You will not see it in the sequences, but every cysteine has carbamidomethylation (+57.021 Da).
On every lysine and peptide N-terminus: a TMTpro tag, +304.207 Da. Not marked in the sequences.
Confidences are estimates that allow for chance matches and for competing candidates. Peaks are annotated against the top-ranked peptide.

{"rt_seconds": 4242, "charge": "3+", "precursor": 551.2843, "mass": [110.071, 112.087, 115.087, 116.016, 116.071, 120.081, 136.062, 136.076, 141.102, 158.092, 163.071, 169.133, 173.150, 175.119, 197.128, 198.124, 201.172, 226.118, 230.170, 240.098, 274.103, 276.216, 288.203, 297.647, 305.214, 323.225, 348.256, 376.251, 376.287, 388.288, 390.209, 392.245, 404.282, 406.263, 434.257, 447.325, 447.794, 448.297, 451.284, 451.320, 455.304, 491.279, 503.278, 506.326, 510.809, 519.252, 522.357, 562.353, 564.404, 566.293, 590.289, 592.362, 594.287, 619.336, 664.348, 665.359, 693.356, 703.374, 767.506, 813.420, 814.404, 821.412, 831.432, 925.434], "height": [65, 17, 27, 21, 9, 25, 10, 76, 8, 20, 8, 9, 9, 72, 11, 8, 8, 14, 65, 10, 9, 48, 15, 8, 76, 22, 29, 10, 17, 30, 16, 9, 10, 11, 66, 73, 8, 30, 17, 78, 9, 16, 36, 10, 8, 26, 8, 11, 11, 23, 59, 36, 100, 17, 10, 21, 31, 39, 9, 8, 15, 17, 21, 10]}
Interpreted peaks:
y(1) +R 175.119
y(3) +NT 390.209
y(4) +E 519.252
y(5) +A 590.289
y(6) +L 703.374
y(7) +Q 831.432
b(1) +E 434.257
b(2) +C 594.287
b(3) +V 693.356
b(4) +Q 821.412
y(1)-NH3 158.092
y(7)-H2O 813.420
y(7)-NH3 814.404
a(1) 406.263
a(2) 566.293
a(3) 665.359
imm(R-NH3) 112.087
whole tag 305.214
Candidates, best first:
1. ECVQQLAENTR (confidence 99%)
Calculated mass: 1650.8320 Da
Error: -0.6 ppm
Intensity explained: 39%
Backbone bonds with an ion: 9 of 10
From protein: Serine palmitoyltransferase 2 (SPTLC2, O15270)
Taxon: Homo sapiens
Measured neutral mass: 1650.831 Da

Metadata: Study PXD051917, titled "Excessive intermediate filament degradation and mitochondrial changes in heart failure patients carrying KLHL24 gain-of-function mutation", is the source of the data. The material is from Homo sapiens. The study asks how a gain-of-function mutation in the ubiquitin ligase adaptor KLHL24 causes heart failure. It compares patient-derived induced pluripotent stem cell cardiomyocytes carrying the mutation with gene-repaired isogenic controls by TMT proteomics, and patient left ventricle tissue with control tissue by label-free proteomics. Proteins were proteolysed with trypsin. Precursors were fragmented using HCD; instrument: Orbitrap Exploris 480.